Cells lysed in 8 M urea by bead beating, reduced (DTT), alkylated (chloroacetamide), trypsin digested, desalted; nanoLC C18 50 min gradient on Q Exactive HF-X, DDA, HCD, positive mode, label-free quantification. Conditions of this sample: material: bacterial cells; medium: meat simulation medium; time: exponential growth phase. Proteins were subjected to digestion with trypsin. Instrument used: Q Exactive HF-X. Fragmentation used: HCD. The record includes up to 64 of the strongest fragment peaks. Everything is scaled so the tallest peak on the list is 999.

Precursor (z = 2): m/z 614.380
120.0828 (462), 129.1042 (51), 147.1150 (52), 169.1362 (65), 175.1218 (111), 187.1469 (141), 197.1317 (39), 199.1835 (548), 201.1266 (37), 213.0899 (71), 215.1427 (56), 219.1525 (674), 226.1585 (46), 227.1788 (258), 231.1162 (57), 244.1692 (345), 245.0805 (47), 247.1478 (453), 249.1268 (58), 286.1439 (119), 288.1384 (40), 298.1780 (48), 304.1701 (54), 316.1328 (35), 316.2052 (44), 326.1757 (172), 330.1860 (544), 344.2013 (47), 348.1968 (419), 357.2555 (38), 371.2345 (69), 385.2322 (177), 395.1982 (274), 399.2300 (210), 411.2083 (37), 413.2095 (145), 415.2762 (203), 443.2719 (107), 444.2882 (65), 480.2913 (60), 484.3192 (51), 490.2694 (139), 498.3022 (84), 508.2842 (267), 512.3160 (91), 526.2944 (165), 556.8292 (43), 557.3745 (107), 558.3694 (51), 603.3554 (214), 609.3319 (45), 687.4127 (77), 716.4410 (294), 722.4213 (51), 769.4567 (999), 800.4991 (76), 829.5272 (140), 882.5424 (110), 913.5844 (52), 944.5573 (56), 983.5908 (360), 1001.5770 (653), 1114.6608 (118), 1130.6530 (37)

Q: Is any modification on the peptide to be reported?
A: No, nothing to report.

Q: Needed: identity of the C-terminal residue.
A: Arginine [R].

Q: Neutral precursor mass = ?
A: The neutral mass is 1226.745 Da, from (m/z − 1.00728) × 2.

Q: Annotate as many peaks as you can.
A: [(175.1218, "y1"), (199.1835, "a2"), (227.1788, "b2"), (286.1439, "internal-LGD"), (371.2345, "a4"), (399.2300, "b4"), (484.3192, "a5"), (490.2694, "y4"), (512.3160, "b5"), (603.3554, "y5"), (716.4410, "y6"), (829.5272, "y7"), (944.5573, "y8"), (1001.5770, "y9"), (1114.6608, "y10")]

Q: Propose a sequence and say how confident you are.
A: ILGDIIISIDR (near certain)
Probable co-eluting peptide: VFTIPDISIPK (2+, m/z 615.37): y1 147.1150, y2 244.1692, b2 247.1478, b3 348.1968, y3 357.2555, y4 444.2882, y5 557.3745, y7 769.4567, y8 882.5424, y9 983.5908